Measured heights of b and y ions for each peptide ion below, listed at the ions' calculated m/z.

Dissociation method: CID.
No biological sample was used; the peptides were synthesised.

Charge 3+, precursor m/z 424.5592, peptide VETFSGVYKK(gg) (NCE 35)
229.12,19 b_2
276.66,22 y_3(2+)
326.19,8 y_4(2+)
330.17,2 b_3
354.71,6 y_5(2+)
389.25,12 y_2
398.22,4 y_6(2+)
471.76,7 y_7(2+)
477.23,1 b_4
506.26,6 b_9(2+)
522.28,100 y_8(2+)
552.31,62 y_3
564.27,1 b_5
586.80,16 y_9(2+)
621.29,23 b_6
651.38,2 y_4
708.40,4 y_5
720.36,5 b_7
795.44,8 y_6

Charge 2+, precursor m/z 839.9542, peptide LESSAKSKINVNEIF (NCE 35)
243.13,2 b_2
330.17,2 b_3
488.24,5 b_5
522.26,2 y_4
579.33,5 b_11(2+)
596.34,1 y_10(2+)
616.33,6 b_6
621.32,2 y_5
631.86,1 y_11(2+)
636.35,20 b_12(2+)
675.37,6 y_12(2+)
700.87,26 b_13(2+)
703.36,7 b_7
718.89,29 y_13(2+)
735.37,17 y_6
757.41,100 b_14(2+)
783.41,4 y_14(2+)
831.46,9 b_8
944.54,20 b_9
976.55,4 y_8
1058.58,10 b_10
1063.58,17 y_9
1157.65,28 b_11
1191.67,8 y_10
1262.71,3 y_11
1271.70,18 b_12
1400.74,2 b_13
1436.77,1 y_13

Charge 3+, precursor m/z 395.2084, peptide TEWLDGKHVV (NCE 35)
217.15,2 y_2
231.10,22 b_2
270.17,41 y_5(2+)
327.68,2 y_6(2+)
354.21,1 y_3
384.22,5 y_7(2+)
415.71,2 b_7(2+)
417.18,2 b_3
477.26,100 y_8(2+)
484.24,2 b_8(2+)
533.77,7 b_9(2+)
541.79,15 y_9(2+)
645.29,7 b_5
654.36,3 y_6

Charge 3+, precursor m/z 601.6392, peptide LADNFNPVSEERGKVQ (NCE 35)
185.13,3 b_2
300.16,2 b_3
358.71,2 y_6(2+)
414.20,2 b_4
466.74,3 y_8(2+)
516.28,4 y_9(2+)
561.27,4 b_5
564.80,19 y_10(2+)
587.36,1 y_5
621.83,25 y_11(2+)
675.31,2 b_6
695.36,23 y_12(2+)
752.38,19 y_13(2+)
779.39,1 b_14(2+)
809.89,100 y_14(2+)
828.92,2 b_15(2+)
845.45,21 y_7

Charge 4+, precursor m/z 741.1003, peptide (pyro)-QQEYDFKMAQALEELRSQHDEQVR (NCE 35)
240.10,10 b_2
369.14,19 b_3
385.53,1 y_9(3+)
392.19,3 y_6(2+)
402.25,4 y_3
423.22,2 y_10(3+)
461.70,1 b_7(2+)
466.24,3 y_11(3+)
499.74,2 y_8(2+)
509.25,3 y_12(3+)
527.22,1 b_8(2+)
531.29,19 y_4
532.20,9 b_4
546.94,17 y_13(3+)
562.74,9 b_9(2+)
570.62,15 y_14(3+)
577.79,7 y_9(2+)
613.31,9 y_15(3+)
626.77,5 b_10(2+)
634.33,29 y_10(2+)
636.99,7 y_16(3+)
646.32,12 y_5
647.23,20 b_5
655.31,2 b_16(3+)
662.29,28 b_11(2+)
680.67,12 y_17(3+)
684.32,4 b_17(3+)
698.85,44 y_11(2+)
718.83,5 b_12(2+)
723.37,42 y_18(3+)
727.01,9 b_18(3+)
763.37,100 y_12(2+)
772.70,44 b_19(3+)
783.37,6 y_6
794.30,11 b_6
811.04,64 b_20(3+)
819.91,77 y_13(2+)
847.87,2 b_14(2+)
854.05,2 b_21(3+)
855.43,71 y_14(2+)
865.09,70 y_21(3+)
896.74,5 b_22(3+)
904.41,3 b_15(2+)
908.10,26 y_22(3+)
911.43,12 y_7
919.46,25 y_15(2+)
922.39,4 b_7
929.76,4 b_23(3+)
950.79,2 y_23(3+)
954.98,17 y_16(2+)
982.46,3 b_16(2+)
998.47,7 y_8
1020.50,14 y_17(2+)
1025.98,2 b_17(2+)
1053.43,11 b_8
1084.55,3 y_18(2+)
1090.01,3 b_18(2+)
1124.47,8 b_9
1252.53,3 b_10
1323.57,5 b_11

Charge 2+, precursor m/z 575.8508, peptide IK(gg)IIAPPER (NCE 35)
175.12,1 y_1
341.70,1 y_6(2+)
356.23,26 b_2
401.21,3 y_3
424.27,1 b_7(2+)
469.31,42 b_3
498.27,100 y_4
519.31,18 y_8(2+)
569.30,37 y_5
582.40,8 b_4
653.43,63 b_5
682.39,58 y_6
750.49,1 b_6
795.47,88 y_7
976.58,3 b_8

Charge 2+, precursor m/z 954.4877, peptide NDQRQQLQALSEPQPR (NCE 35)
497.28,15 y_4
626.33,1 y_5
713.36,3 y_6
818.91,1 b_14(2+)
826.44,2 y_7
839.95,100 y_14(2+)
883.44,1 b_7
897.48,4 y_8
1011.50,1 b_8
1025.54,2 y_9
1138.62,1 y_10
1195.62,1 b_10
1266.68,1 y_11
1394.74,3 y_12
1411.69,9 b_12

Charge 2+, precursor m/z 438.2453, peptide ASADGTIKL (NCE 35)
132.10,19 y_1
159.08,30 b_2
230.11,3 b_3
260.20,38 y_2
345.14,24 b_4
359.21,16 y_7(2+)
373.28,96 y_3
402.16,4 b_5
402.73,14 y_8(2+)
474.33,7 y_4
503.21,7 b_6
531.35,33 y_5
616.29,66 b_7
646.38,39 y_6
717.41,93 y_7
744.39,100 b_8
804.45,13 y_8

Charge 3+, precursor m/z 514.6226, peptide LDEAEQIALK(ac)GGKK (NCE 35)
229.12,10 b_2
358.16,2 b_3
429.20,1 b_4
492.81,3 y_9(2+)
557.33,13 y_10(2+)
592.85,21 y_11(2+)
657.37,100 y_12(2+)
714.89,64 y_13(2+)

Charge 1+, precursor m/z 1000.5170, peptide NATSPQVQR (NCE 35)
303.18,5 y_2
374.17,3 b_4
402.25,10 y_3
471.22,15 b_5
530.30,5 y_4
599.28,5 b_6
627.36,100 y_5
698.35,22 b_7
714.39,51 y_6
815.44,38 y_7
826.41,14 b_8
886.47,29 y_8

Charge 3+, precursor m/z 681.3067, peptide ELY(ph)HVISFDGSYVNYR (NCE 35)
226.62,3 y_3(2+)
243.13,1 b_2
276.15,1 y_4(2+)
338.18,6 y_2
357.68,9 y_5(2+)
361.65,3 b_5(2+)
401.20,6 y_6(2+)
418.19,6 b_6(2+)
429.71,6 y_7(2+)
452.23,40 y_3
461.71,4 b_7(2+)
486.16,3 b_3
487.22,9 y_8(2+)
535.24,8 b_8(2+)
551.29,100 y_4
560.76,26 y_9(2+)
592.75,21 b_9(2+)
604.27,30 y_10(2+)
621.27,15 b_10(2+)
623.22,4 b_4
660.81,22 y_11(2+)
664.78,33 b_11(2+)
710.35,6 y_12(2+)
714.36,51 y_5
722.29,5 b_5
746.31,20 b_12(2+)
778.88,5 y_13(2+)
795.85,17 b_13(2+)
801.39,17 y_6
835.38,19 b_6
852.87,5 b_14(2+)
858.41,28 y_7
900.39,12 y_14(2+)
922.41,6 b_7
934.40,6 b_15(2+)
956.94,8 y_15(2+)
973.44,36 y_8
1069.48,8 b_8
1120.51,3 y_9
1184.50,2 b_9
1207.54,4 y_10
1328.56,1 b_11